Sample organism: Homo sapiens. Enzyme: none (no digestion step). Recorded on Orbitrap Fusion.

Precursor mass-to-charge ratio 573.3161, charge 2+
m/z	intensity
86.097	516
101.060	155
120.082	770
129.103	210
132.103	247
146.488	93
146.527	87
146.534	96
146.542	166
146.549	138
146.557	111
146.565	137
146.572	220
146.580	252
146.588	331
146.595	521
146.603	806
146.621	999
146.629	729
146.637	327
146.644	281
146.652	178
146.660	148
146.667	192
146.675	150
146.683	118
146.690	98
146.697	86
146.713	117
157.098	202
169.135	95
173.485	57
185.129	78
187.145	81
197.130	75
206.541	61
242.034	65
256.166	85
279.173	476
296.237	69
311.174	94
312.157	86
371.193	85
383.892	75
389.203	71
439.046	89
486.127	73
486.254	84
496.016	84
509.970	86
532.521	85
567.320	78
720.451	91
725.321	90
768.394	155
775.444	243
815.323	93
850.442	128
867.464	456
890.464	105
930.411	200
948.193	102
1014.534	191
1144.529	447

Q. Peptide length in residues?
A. Residues: 11.

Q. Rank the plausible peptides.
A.
  GVVDPVNSVFL (99%)

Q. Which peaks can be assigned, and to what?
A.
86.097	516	immonium L/I
101.060	155	unknown
120.082	770	immonium F
129.103	210	a2
132.103	247	y1
146.488	93	unknown
146.527	87	unknown
146.534	96	unknown
146.542	166	unknown
146.549	138	unknown
146.557	111	unknown
146.565	137	unknown
146.572	220	unknown
146.580	252	unknown
146.588	331	unknown
146.595	521	unknown
146.603	806	unknown
146.621	999	unknown
146.629	729	unknown
146.637	327	unknown
146.644	281	unknown
146.652	178	unknown
146.660	148	unknown
146.667	192	unknown
146.675	150	unknown
146.683	118	unknown
146.690	98	unknown
146.697	86	unknown
146.713	117	unknown
157.098	202	b2
169.135	95	unknown
173.485	57	unknown
185.129	78	unknown
187.145	81	unknown
197.130	75	unknown
206.541	61	unknown
242.034	65	unknown
256.166	85	b3
279.173	476	y2
296.237	69	unknown
311.174	94	int PVN
312.157	86	int VDP
371.193	85	b4
383.892	75	unknown
389.203	71	unknown
439.046	89	unknown
486.127	73	unknown
486.254	84	unknown
496.016	84	unknown
509.970	86	unknown
532.521	85	unknown
567.320	78	b6
720.451	91	unknown
725.321	90	unknown
768.394	155	b8
775.444	243	y7
815.323	93	unknown
850.442	128	b9-NH3
867.464	456	b9
890.464	105	y8
930.411	200	unknown
948.193	102	unknown
1014.534	191	b10
1144.529	447	unknown

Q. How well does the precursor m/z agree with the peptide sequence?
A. The error is +4.2 ppm, given a calculated m/z of 573.3137.

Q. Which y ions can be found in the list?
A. y1, y2, y7 and y8.

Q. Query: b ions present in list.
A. b2, b3, b4, b6, b8, b9 and b10.

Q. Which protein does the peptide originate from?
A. Desmoplakin (DSP, P15924), residues 2133 to 2143.